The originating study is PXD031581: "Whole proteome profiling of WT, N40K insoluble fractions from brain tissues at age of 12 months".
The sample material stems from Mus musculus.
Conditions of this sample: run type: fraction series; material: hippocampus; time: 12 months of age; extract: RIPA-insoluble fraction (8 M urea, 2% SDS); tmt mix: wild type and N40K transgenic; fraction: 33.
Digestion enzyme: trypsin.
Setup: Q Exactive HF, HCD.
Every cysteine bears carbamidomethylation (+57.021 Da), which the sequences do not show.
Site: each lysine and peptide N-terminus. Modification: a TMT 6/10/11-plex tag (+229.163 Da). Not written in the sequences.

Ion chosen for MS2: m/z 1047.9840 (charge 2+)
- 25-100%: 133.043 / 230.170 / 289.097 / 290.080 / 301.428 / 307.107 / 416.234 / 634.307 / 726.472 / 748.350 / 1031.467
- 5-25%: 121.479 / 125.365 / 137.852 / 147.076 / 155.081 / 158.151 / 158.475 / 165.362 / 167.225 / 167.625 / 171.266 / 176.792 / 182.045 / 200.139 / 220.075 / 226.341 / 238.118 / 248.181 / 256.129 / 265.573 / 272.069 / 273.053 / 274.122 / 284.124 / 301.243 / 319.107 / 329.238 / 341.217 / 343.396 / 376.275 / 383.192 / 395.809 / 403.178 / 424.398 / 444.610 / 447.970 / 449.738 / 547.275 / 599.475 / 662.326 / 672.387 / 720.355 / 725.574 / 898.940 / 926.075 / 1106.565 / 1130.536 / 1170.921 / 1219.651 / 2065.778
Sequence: GEMSNPGEVCSALNLCQ 0.99
PTMs: only the fixed ones; Formula: C81[13C]4H140N23[15N]O31S3; Precursor mass error: +7.2 ppm; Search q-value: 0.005; Protein: Prosaposin (Psap, Q61207); Residues: 123-139; Organism: Mus musculus; Precursor neutral mass: 2093.953 Da; Termini: one end was not made by the enzyme; Stretches of unproven order: G1-E2, P6-E8, C10-L15
Fragment ions:
- 133.043: immonium C(cam)
- 147.076: y(1)
- 230.170: cleaved tag
- 284.124: int. PGE
- 289.097: y(2)-H2O
- 290.080: y(2)-NH3
- 307.107: y(2)
- 319.107: int. CSA
- 341.217: int. LNL
- 383.192: int. PGEV
- 416.234: b(2)
- 547.275: b(3)
- 634.307: b(4)
- 720.355: a(5)
- 748.350: b(5)
- 1031.467: b(8)
- 1130.536: b(9)